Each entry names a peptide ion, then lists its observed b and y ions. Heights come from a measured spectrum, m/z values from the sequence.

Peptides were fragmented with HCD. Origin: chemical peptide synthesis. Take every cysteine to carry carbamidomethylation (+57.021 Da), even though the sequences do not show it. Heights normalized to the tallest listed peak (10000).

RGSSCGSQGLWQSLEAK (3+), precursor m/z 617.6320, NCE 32
147.11,2500 (y1) | 218.15,2800 (y2) | 274.62,200 (b5^2) | 303.13,300 (b6^2) | 346.64,900 (b7^2) | 347.19,1500 (y3) | 388.19,1000 (b4) | 410.67,400 (b8^2) | 431.23,700 (y7^2) | 439.18,4399 (b9^2) |
460.28,1300 (y4) | 495.72,200 (b10^2) | 547.31,5801 (y5) | 548.22,1600 (b5) | 588.76,1700 (b11^2) | 605.25,3999 (b6) | 652.79,300 (b12^2) | 675.37,4399 (y6) | 692.28,2600 (b7) | 820.34,1700 (b8) |
861.45,9302 (y7) | 877.36,10000 (b9) | 974.53,1200 (y8) | 990.44,5298 (b10) | 1031.55,3501 (y9) | 1176.52,900 (b11)

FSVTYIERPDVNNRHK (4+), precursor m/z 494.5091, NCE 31
147.11,700 (y1) | 235.11,1500 (b2) | 284.17,200 (y2) | 384.22,800 (y6^2) | 459.92,200 (y11^3) | 490.26,200 (y8^2) | 514.27,1200 (y12^3) | 547.95,2100 (y13^3) | 554.32,200 (y4) | 568.31,700 (y9^2) |
580.98,600 (y14^3) | 609.99,400 (y15^3) | 610.31,400 (b15^3) | 632.83,3000 (y10^2) | 668.36,400 (y5) | 689.37,7402 (y11^2) | 767.43,600 (y6) | 770.90,7798 (y12^2) | 821.43,10000 (y13^2) | 979.51,400 (y8)

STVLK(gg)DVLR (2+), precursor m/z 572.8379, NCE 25
175.12,2400 (y1) | 189.09,2500 (b2) | 288.16,2600 (b3) | 288.20,1400 (y2) | 372.72,300 (y5^2) | 387.27,1000 (y3) | 401.24,1100 (b4) | 429.26,3999 (y6^2) | 478.80,8198 (y7^2) | 502.30,4199 (y4) |
529.32,1000 (y8^2) | 643.38,1200 (b5) | 744.44,8701 (y5) | 758.40,300 (b6) | 857.52,10000 (y6) | 956.59,4500 (y7) | 970.56,900 (b8)

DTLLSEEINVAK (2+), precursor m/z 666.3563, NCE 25
147.11,300 (y1) | 217.08,1400 (b2) | 218.15,900 (y2) | 317.22,300 (y3) | 330.17,4199 (b3) | 431.26,800 (y4) | 443.25,1400 (b4) | 501.78,300 (y9^2) | 530.28,400 (b5) | 544.35,600 (y5) |
558.32,600 (y10^2) | 673.39,1100 (y6) | 788.37,200 (b7) | 802.43,2000 (y7) | 889.46,10000 (y8) | 901.45,100 (b8) | 1002.55,4299 (y9) | 1114.56,200 (b10) | 1115.63,700 (y10)

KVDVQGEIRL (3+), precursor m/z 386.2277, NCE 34
132.10,3000 (y1) | 201.15,100 (y3^2) | 228.17,1100 (b2) | 285.67,200 (b5^2) | 288.20,7202 (y2) | 314.18,300 (b6^2) | 343.20,5698 (b3) | 401.29,10000 (y3) | 442.27,4299 (b4) | 530.33,1801 (y4) |
587.35,8999 (y5) | 627.35,200 (b6) | 715.41,200 (y6)

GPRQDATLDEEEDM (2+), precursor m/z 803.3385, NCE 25
150.06,2964 (y1) | 265.09,5557 (y2) | 311.18,370 (b3) | 394.13,1852 (y3) | 439.24,370 (b4) | 477.74,1852 (b9^2) | 523.17,1482 (y4) | 542.26,2964 (b10^2) | 554.27,1852 (b5) | 606.78,5928 (b11^2) |
625.31,3704 (b6) | 652.21,741 (y5) | 671.30,4443 (b12^2) | 726.35,4814 (b7) | 728.81,10000 (b13^2) | 767.24,1111 (y6) | 839.44,9629 (b8) | 880.32,741 (y7) | 954.46,7036 (b9) | 981.37,370 (y8) |
1083.51,5557 (b10) | 1212.55,5928 (b11) | 1341.59,3333 (b12) | 1456.62,741 (b13)

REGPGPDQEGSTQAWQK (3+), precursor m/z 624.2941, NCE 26
147.11,1700 (y1) | 275.17,1500 (y2) | 286.15,1600 (b2) | 297.65,500 (b6^2) | 343.17,1500 (b3) | 355.17,2500 (b7^2) | 381.20,900 (y6^2) | 419.20,3000 (b8^2) | 424.72,400 (y7^2) | 440.23,400 (b4) |
453.23,600 (y8^2) | 461.25,2300 (y3) | 483.72,5601 (b9^2) | 497.25,7002 (b5) | 512.23,2100 (b10^2) | 517.75,400 (y9^2) | 532.29,3101 (y4) | 555.74,1400 (b11^2) | 581.78,600 (y10^2) | 606.27,900 (b12^2) |
660.35,2100 (y5) | 670.30,1200 (b13^2) | 687.82,1200 (y12^2) | 705.82,1801 (b14^2) | 709.33,4500 (b7) | 761.39,3201 (y6) | 764.85,500 (y14^2) | 793.37,600 (y15^2) | 798.86,1100 (b15^2) | 837.38,3401 (b8) |
848.43,2600 (y7) | 862.88,1000 (b16^2) | 905.45,10000 (y8) | 966.43,1700 (b9) | 1023.45,1000 (b10) | 1034.49,3301 (y9) | 1110.48,500 (b11) | 1277.58,200 (y11)